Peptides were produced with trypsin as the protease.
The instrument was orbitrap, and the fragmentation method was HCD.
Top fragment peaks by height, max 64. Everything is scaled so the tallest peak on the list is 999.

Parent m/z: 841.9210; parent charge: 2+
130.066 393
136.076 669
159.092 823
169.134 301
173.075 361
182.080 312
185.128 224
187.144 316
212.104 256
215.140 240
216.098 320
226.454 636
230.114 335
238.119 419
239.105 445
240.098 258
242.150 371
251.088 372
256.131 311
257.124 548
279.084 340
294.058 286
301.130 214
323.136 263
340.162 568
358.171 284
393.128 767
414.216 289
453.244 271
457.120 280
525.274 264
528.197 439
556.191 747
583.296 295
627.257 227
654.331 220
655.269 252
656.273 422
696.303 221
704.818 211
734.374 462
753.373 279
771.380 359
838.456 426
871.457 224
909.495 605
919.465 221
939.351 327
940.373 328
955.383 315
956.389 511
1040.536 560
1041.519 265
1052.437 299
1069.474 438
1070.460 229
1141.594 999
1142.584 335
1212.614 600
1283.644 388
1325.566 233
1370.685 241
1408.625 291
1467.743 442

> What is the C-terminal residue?
Arginine (R)

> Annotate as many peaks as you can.
583.296 is y4, 654.331 is y5 +A, 838.456 is y7 +AL, 909.495 is y8 +A, 1040.536 is y9 +M, 1141.594 is y10 +T, 1212.614 is y11 +A, 1283.644 is y12 +A, 1370.685 is y13 +S, 1467.743 is y14 +P, 734.374 is y14 2+, 216.098 is b2 +TN, 212.104 is int(SAA-H2O), 230.114 is int(SAA), 238.119 is int(PSA-H2O), 256.131 is int(PSA)

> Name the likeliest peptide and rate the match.
TNPSAATMAALANFFR, 99%